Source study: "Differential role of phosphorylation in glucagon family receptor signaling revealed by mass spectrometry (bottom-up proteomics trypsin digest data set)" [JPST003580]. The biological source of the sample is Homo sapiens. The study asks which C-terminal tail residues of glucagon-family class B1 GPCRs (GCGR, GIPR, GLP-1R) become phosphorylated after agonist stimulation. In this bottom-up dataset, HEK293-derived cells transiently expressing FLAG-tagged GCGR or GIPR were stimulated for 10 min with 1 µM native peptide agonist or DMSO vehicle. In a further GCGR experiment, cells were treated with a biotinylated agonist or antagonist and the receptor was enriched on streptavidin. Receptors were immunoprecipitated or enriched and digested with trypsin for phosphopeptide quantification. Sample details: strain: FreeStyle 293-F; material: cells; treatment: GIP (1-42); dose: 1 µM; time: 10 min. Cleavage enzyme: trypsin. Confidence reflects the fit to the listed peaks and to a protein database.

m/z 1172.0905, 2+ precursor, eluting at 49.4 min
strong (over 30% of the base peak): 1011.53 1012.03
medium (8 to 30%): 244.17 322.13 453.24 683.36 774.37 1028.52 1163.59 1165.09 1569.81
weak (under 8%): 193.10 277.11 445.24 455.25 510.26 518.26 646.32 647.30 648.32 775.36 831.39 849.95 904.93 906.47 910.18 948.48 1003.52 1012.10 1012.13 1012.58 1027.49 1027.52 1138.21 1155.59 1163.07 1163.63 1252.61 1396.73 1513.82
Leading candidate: [+57.0215]-YTPVQQGPVGVNVTYGGDPIPK, unlikely
Peak identities:
* 193.10 = a(1)
* 244.17 = y(2)
* 322.13 = b(2)
* 453.24 = internal PVQQ
* 510.26 = internal PVQQG
* 518.26 = b(4)
* 646.32 = b(5)
* 683.36 = y(7)
* 774.37 = b(6)
* 831.39 = b(7)
* 1011.53 = y(20)++
* 1012.03 = y(20)++ M+1
* 1027.52 = b(9)
* 1028.52 = y(10)-H2O
* 1163.07 = precursor-H2O++
* 1163.59 = precursor-NH3++
* 1396.73 = b(13)
* 1569.81 = y(16)